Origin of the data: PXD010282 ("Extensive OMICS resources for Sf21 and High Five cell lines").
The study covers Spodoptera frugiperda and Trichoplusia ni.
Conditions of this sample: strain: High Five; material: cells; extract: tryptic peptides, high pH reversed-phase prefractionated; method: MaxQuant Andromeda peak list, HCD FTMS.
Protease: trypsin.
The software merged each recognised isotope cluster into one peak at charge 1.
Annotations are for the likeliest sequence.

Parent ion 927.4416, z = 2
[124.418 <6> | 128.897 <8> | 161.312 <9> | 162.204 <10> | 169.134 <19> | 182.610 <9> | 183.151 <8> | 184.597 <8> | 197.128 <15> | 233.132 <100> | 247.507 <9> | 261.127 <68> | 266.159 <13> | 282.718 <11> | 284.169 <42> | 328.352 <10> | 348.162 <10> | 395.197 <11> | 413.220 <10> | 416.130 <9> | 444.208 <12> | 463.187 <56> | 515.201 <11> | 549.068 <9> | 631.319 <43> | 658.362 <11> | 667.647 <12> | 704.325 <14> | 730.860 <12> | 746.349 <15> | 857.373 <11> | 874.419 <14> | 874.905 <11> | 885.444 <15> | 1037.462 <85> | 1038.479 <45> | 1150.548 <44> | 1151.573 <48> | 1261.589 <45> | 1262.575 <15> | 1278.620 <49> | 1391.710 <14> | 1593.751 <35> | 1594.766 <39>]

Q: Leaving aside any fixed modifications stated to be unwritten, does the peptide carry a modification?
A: Modified: yes (oxidation on M1).

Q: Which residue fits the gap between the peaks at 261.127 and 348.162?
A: The match is serine (S): gap 87.035, residue mass 87.032.

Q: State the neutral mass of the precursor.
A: With 1.00728 as the proton mass, (m/z − 1.00728) × 2 = 1852.869 Da.

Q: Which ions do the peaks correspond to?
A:
  197.128 b_2-CH4SO
  233.132 a_2
  261.127 b_2
  266.159 y_2-H2O
  284.169 y_2
  348.162 b_3
  395.197 y_3-H2O
  413.220 y_3
  444.208 SDLQ internal
  463.187 b_4
  631.319 y_5
  704.325 b_6
  746.349 y_6
  857.373 y_7-NH3
  874.419 y_7
  1037.462 y_8
  1150.548 y_9
  1261.589 y_10-NH3
  1278.620 y_10
  1391.710 y_11
  1593.751 y_13
  1594.766 y_13 13C

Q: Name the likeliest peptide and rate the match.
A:
- M(ox)LSDLQIYQDAFEHK | 99%